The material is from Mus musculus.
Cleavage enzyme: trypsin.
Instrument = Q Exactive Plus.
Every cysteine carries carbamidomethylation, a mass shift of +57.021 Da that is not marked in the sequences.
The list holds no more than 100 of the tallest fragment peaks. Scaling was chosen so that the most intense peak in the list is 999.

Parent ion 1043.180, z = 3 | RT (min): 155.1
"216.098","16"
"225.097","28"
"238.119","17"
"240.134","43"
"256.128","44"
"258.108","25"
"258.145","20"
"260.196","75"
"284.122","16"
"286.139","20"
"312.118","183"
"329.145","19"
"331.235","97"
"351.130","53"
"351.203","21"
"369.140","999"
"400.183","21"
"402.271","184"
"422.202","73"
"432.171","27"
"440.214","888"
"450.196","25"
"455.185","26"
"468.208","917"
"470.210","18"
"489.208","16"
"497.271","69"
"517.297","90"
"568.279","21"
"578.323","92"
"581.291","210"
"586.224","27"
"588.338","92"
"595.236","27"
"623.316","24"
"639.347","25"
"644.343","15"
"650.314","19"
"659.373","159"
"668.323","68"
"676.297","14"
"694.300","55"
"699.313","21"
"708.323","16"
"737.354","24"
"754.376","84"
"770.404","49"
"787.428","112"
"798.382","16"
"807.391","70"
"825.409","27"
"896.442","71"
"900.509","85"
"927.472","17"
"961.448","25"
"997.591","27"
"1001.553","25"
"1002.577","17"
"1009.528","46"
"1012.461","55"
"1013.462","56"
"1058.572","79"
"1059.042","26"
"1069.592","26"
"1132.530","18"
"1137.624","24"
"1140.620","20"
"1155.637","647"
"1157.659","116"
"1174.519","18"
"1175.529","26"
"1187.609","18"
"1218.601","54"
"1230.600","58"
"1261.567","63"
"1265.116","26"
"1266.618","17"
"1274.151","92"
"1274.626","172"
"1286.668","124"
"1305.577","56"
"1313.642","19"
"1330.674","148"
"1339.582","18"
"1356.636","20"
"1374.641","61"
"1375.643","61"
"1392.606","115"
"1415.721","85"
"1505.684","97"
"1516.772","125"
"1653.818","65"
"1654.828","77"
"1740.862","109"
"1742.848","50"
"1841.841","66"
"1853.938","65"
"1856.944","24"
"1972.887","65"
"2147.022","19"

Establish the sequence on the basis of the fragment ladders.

The precursor has m/z 1043.180 and charge 3+, which gives a neutral mass of 3126.518 Da.

The y-ion series, read from the C-terminus, with a start of 19.018 (water plus a proton):
y2 260.196: +241.178 = maybe K + L/I; order not shown
y3 331.235: +71.039 = A
y4 402.271: +71.036 = A
y5 517.297: +115.026 = D
y6 588.338: +71.041 = A
y7 659.373: +71.035 = A
y8 787.428: +128.055 = Q
y9 900.509: +113.081 = L/I
y10 1001.553: +101.044 = T
y11 1058.572: +57.019 = G
y12 1155.637: +97.065 = P
y13 1286.668: +131.031 = M
y14 1415.721: +129.053 = E
y15 1516.772: +101.051 = T
y16 1653.818: +137.046 = H
y17 1740.862: +87.044 = S
y18 1853.938: +113.076 = L/I
End of the y ladder to MH+: 1273.59 = an unread stretch

b series, N-terminal residue first, counted from a proton (1.007):
b 312.118: +311.111 = an unread stretch
b 369.140: +57.022 = G
b 468.208: +99.068 = V
b 581.291: +113.083 = L/I
b 668.323: +87.032 = S
b 1012.461: +344.138 = an unread stretch
b 1175.529: +163.068 = Y
b 1972.887: +797.358 = an unread stretch

From b 1175.529, y 1853.938 and the neutral mass: 99.07 = V

From these steps alone: <gap 311.111>GVLS<gap 344.138>YVLSHTEMPGTLQAADAA<gap 241.178>. Each L may be isoleucine.

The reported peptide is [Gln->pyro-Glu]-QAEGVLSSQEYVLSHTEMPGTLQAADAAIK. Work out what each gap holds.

311.111: [Gln->pyro-Glu]-QAE, 311.112 by calculation
344.138: SQE, 344.133 by calculation
241.178: IK, 241.179 by calculation
Calculated mass 3126.518 Da; observed 3126.518 Da.

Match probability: 0.99
Annotated peaks:
- 260.196: y2 +IK
- 331.235: y3 +A
- 402.271: y4 +A
- 517.297: y5 +D
- 588.338: y6 +A
- 659.373: y7 +A
- 787.428: y8 +Q
- 900.509: y9 +L
- 1001.553: y10 +T
- 1058.572: y11 +G
- 1155.637: y12 +P
- 578.323: y12^2
- 1286.668: y13 +M
- 1415.721: y14 +E
- 1516.772: y15 +T
- 1653.818: y16 +H
- 1740.862: y17 +S
- 1853.938: y18 +L
- 927.472: y18^2
- 1230.600: y23^2
- 1330.674: y25^2 +LS
- 312.118: b3 +[Gln->pyro-Glu]-QAE
- 369.140: b4 +G
- 468.208: b5 +V
- 581.291: b6 +L
- 668.323: b7 +S
- 1012.461: b10 +SQE
- 1175.529: b11 +Y
- 1841.841: b17
- 1972.887: b18 +M
- 770.404: y8-NH3
- 1137.624: y12-H2O
- 1265.116: y24-H2O^2
- 351.130: b4-H2O
- 450.196: b5-H2O
- 650.314: b7-H2O
- 737.354: b8-H2O
- 284.122: a3
- 440.214: a5
- 216.098: internal-SQ
- 225.097: internal-SH
- 238.119: internal-PGT-H2O
- 256.128: internal-PGT
- 258.108: internal-QE
- 286.139: internal-EGV
- 329.145: internal-AADA
- 432.171: internal-SSQE
- 455.185: internal-SHTE
- 497.271: internal-PGTLQ
- 1013.462: b10+i
- 1654.828: y16+i